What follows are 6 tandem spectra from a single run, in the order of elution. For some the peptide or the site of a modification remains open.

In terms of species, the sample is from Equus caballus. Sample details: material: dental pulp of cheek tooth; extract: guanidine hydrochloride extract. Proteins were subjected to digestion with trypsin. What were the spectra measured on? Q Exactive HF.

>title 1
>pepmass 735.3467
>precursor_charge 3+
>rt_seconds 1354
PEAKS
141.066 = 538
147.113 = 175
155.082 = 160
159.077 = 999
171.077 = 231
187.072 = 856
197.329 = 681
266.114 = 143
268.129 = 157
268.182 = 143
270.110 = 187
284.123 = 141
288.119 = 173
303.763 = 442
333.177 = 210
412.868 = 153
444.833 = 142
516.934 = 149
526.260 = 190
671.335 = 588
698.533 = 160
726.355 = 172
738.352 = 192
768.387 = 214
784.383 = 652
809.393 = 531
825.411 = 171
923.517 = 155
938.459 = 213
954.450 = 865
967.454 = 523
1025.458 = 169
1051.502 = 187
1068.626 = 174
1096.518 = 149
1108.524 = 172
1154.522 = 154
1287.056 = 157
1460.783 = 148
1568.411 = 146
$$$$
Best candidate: GETGPAGRP(ox)GEAGP(ox)P(ox)GPP(ox)GPAGEK 55%; GETGPAGRP(ox)GEAGPP(ox)GP(ox)P(ox)GPAGEK 10%
The doubt is over which residue is modified.
Marked peaks (best match): 147.113 -> y_1 | 155.082 -> internal-GP | 159.077 -> a_2 | 171.077 -> internal-P(ox)G | 187.072 -> b_2 | 268.129 -> internal-P(ox)GP | 270.110 -> b_3-H2O | 284.123 -> internal-GP(ox)P(ox) | 288.119 -> b_3 | 333.177 -> y_3 | 526.260 -> y_11^2 | 671.335 -> y_7 | 726.355 -> b_8 | 768.387 -> y_8 | 825.411 -> y_9 | 938.459 -> y_10 | 1025.458 -> b_11 | 1051.502 -> y_11 | 1096.518 -> b_12 | 1108.524 -> y_12

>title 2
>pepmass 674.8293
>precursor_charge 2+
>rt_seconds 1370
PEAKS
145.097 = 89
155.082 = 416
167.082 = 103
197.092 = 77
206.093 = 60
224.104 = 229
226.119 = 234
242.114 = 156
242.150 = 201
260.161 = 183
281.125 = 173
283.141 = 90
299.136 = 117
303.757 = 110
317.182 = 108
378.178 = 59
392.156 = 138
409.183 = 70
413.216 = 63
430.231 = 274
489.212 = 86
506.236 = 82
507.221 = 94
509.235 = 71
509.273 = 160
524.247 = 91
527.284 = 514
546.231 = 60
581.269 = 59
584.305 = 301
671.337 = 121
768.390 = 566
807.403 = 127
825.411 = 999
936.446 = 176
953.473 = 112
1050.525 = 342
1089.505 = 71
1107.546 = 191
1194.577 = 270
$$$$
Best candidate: GPSGPQGPSGPP(ox)GP(ox)K 75%
Marked peaks: 155.082 -> b_2 | 224.104 -> b_3-H2O | 226.119 -> internal-PQ | 242.114 -> b_3 | 242.150 -> y_2-H2O | 260.161 -> y_2 | 281.125 -> b_4-H2O | 283.141 -> internal-GPQ | 299.136 -> b_4 | 317.182 -> y_3 | 378.178 -> b_5-H2O | 430.231 -> y_4 | 506.236 -> b_6-H2O | 507.221 -> b_6-NH3 | 509.235 -> internal-PSGPP(ox)G | 524.247 -> b_6 | 527.284 -> y_5 | 581.269 -> b_7 | 584.305 -> y_6 | 671.337 -> y_7 | 768.390 -> y_8 | 807.403 -> y_9-H2O | 825.411 -> y_9 | 936.446 -> y_10-NH3 | 953.473 -> y_10 | 1050.525 -> y_11 | 1089.505 -> b_13 | 1107.546 -> y_12 | 1194.577 -> y_13

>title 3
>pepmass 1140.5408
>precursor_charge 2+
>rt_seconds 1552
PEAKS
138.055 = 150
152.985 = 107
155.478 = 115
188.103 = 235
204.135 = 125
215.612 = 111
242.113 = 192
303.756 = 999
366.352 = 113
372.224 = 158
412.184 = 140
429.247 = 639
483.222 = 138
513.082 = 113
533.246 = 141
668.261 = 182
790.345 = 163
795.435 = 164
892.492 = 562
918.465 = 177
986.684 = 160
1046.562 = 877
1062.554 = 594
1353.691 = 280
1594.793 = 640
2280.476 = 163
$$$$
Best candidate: GENGSP(ox)GAP(ox)GAP(ox)GHPGPP(ox)GPVGPAGK 20%; GENGSP(ox)GAP(ox)GAPGHP(ox)GPP(ox)GPVGPAGK 15%
The doubt is over which residue is modified.
Marked peaks (best match): 204.135 -> y_2 | 242.113 -> internal-P(ox)GA | 372.224 -> y_4 | 412.184 -> internal-P(ox)GAP(ox)G | 429.247 -> y_5 | 483.222 -> internal-P(ox)GAP(ox)GA | 668.261 -> b_8-H2O | 795.435 -> y_9 | 892.492 -> y_10 | 918.465 -> y_21^2 | 1046.562 -> y_12 | 1353.691 -> y_15 | 1594.793 -> y_18

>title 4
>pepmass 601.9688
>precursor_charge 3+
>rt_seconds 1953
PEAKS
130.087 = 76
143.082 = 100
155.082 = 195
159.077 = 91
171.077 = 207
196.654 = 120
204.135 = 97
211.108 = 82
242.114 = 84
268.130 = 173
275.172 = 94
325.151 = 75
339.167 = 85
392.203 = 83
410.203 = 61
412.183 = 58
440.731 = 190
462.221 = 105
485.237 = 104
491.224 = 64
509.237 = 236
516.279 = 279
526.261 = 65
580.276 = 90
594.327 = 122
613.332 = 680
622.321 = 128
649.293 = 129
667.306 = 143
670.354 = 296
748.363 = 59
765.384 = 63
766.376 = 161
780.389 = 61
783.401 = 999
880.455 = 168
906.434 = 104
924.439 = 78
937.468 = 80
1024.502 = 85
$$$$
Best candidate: TGPP(ox)GPSGISGPP(ox)GPP(ox)GAAGK 40%; TGPPGP(ox)SGISGPP(ox)GPP(ox)GAAGK 20%
The doubt is over which residue is modified.
Marked peaks (best match): 130.087 -> y_1-NH3 | 143.082 -> internal-AA | 155.082 -> internal-GP | 159.077 -> b_2 | 171.077 -> internal-P(ox)G | 204.135 -> y_2 | 211.108 -> internal-PP(ox) | 242.114 -> internal-GPS | 268.130 -> internal-GPP(ox) | 275.172 -> y_3 | 325.151 -> internal-GPP(ox)G | 339.167 -> internal-PP(ox)GA | 392.203 -> y_9^2 | 410.203 -> internal-PP(ox)GAA | 412.183 -> internal-P(ox)GPSG | 440.731 -> y_10^2 | 509.237 -> internal-PP(ox)GPSG | 516.279 -> y_6 | 613.332 -> y_7 | 649.293 -> b_8-H2O | 667.306 -> b_8 | 670.354 -> y_8 | 766.376 -> y_9-NH3 | 780.389 -> b_9 | 783.401 -> y_9 | 880.455 -> y_10 | 906.434 -> b_11-H2O | 924.439 -> b_11 | 937.468 -> y_11 | 1024.502 -> y_12

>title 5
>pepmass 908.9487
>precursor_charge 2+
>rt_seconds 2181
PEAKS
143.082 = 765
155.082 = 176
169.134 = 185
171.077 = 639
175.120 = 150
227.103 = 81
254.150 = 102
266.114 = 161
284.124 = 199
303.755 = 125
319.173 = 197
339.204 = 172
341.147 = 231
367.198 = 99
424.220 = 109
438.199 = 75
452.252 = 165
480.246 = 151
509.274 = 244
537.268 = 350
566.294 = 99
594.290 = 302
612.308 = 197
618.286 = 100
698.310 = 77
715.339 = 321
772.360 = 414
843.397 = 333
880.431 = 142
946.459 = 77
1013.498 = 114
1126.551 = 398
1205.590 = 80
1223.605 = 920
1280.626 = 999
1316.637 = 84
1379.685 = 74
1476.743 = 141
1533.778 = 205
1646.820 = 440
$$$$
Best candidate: GP(ox)P(ox)GPVGPP(ox)GLAGPP(ox)GESGR 75%
Marked peaks: 143.082 -> a_2 | 155.082 -> internal-GP | 171.077 -> b_2 | 175.120 -> y_1 | 227.103 -> internal-P(ox)P(ox) | 254.150 -> internal-GPV | 266.114 -> b_3-H2O | 284.124 -> b_3 | 319.173 -> y_3 | 339.204 -> internal-LAGP | 341.147 -> b_4 | 367.198 -> internal-P(ox)GPV | 424.220 -> internal-P(ox)GPVG | 438.199 -> b_5 | 452.252 -> internal-PP(ox)GLA | 480.246 -> internal-P(ox)P(ox)GPV | 509.274 -> a_6 | 537.268 -> b_6 | 566.294 -> a_7 | 594.290 -> b_7 | 612.308 -> y_13^2 | 618.286 -> y_6 | 698.310 -> y_7-NH3 | 715.339 -> y_7 | 772.360 -> y_8 | 843.397 -> y_9 | 880.431 -> y_19^2 | 1013.498 -> y_11 | 1126.551 -> y_12 | 1205.590 -> y_13-H2O | 1223.605 -> y_13 | 1280.626 -> y_14 | 1379.685 -> y_15 | 1476.743 -> y_16 | 1533.778 -> y_17 | 1646.820 -> y_18

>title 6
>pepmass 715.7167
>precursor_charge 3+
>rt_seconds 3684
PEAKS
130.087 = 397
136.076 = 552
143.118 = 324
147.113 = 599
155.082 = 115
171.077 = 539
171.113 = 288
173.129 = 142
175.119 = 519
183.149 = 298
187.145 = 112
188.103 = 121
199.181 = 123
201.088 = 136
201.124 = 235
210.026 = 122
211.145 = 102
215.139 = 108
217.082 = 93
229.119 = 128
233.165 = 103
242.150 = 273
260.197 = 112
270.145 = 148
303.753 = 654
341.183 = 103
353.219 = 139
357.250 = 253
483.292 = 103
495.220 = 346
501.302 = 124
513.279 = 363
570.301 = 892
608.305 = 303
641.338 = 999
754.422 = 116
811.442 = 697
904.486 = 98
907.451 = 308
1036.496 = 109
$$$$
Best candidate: GLP(ox)GVAGSLGEP(ox)GPLGIAGPP(ox)GAR 35%
Marked peaks: 143.118 -> a_2 | 171.113 -> b_2 | 175.119 -> y_1 | 242.150 -> internal-GIA | 270.145 -> internal-P(ox)GV | 341.183 -> b_4 | 513.279 -> y_5 | 570.301 -> y_6 | 641.338 -> y_7 | 754.422 -> y_8 | 811.442 -> y_9